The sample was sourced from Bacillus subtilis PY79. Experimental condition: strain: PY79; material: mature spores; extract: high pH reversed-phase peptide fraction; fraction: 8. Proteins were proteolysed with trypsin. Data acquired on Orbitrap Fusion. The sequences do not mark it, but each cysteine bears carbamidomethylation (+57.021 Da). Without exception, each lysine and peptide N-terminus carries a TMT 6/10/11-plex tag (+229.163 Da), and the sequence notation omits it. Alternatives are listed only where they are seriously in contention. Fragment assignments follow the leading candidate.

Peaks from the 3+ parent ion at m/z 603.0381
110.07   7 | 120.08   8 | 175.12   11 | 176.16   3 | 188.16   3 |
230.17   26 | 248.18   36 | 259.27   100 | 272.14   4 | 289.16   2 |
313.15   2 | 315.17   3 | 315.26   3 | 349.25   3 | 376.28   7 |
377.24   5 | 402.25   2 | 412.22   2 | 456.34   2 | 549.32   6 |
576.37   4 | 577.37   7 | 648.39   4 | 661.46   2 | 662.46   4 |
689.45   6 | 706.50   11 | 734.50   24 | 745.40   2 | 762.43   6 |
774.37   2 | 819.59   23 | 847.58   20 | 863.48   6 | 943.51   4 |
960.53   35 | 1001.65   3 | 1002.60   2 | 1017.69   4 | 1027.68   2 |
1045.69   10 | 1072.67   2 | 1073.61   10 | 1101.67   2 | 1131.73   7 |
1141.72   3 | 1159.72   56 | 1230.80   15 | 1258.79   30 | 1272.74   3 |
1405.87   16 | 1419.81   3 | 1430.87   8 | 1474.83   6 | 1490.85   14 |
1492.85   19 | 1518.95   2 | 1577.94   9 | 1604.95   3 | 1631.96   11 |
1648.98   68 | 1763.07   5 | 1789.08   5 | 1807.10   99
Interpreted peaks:
mz,ion
120.08,immonium F
175.12,y1
230.17,whole tag
272.14,y2-NH3
289.16,y2
313.15,PTN internal
315.17,TNV internal
349.25,a1
377.24,b1
402.25,y3
412.22,PTNV internal
549.32,y4
648.39,y5
706.50,a2
734.50,b2
745.40,y6-NH3
762.43,y6
819.59,a3
847.58,b3
863.48,y7
943.51,y8-NH3
960.53,y8
1017.69,a5
1027.68,b5-H2O
1045.69,b5
1073.61,y9
1131.73,a6
1141.72,b6-H2O
1159.72,b6
1230.80,a7
1258.79,b7
1405.87,b8
1430.87,y10
1518.95,b9
1807.10,precursor
Best hit: FKLPTNVFINR
Confidence in the match: 50%
Next best: FKLPTNVFLNR (50%)
The sequence fits with Ile and with Leu.
Measured neutral mass: 1806.092 Da